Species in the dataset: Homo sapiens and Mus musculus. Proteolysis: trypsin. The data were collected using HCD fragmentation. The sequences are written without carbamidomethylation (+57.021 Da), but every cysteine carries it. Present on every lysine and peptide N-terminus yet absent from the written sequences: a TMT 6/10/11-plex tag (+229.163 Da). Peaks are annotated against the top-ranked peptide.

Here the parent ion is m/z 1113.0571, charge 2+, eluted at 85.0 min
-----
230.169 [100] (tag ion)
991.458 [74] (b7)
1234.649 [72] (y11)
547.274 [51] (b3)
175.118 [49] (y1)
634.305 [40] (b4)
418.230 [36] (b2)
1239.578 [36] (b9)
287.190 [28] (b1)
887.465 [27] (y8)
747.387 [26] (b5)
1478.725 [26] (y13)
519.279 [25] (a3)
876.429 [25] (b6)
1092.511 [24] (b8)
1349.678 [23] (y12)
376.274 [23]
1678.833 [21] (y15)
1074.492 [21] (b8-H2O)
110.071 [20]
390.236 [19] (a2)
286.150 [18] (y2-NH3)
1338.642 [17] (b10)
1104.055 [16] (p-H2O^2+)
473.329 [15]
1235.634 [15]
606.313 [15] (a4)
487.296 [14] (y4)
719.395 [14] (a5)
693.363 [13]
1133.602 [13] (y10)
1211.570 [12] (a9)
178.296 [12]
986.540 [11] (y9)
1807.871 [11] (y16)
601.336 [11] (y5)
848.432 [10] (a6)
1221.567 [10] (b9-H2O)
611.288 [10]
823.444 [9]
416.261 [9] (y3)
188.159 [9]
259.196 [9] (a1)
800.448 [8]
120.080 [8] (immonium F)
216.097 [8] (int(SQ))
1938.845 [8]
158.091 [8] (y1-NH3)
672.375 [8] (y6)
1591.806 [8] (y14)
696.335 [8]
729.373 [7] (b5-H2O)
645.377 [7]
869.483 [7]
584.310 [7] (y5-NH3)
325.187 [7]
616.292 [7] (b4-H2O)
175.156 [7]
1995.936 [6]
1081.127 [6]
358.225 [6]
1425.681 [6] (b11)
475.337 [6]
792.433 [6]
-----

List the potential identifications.
1. GMESLEDTFVSQANALQR	very strong

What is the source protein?
Putative ATP-dependent RNA helicase DHX57 (DHX57, Q6P158, Homo sapiens), residues 944 to 961 (not unique: other genes encoding it, 1).

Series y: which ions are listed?
y1, y3, y4, y5, y6, y8, y9, y10, y11, y12, y13, y14, y15 and y16.

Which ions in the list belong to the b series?
b1, b2, b3, b4, b5, b6, b7, b8, b9, b10 and b11.

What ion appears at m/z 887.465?
The ion y8 accounts for m/z 887.465: the last 8 residues (SQANALQR), charge 1+.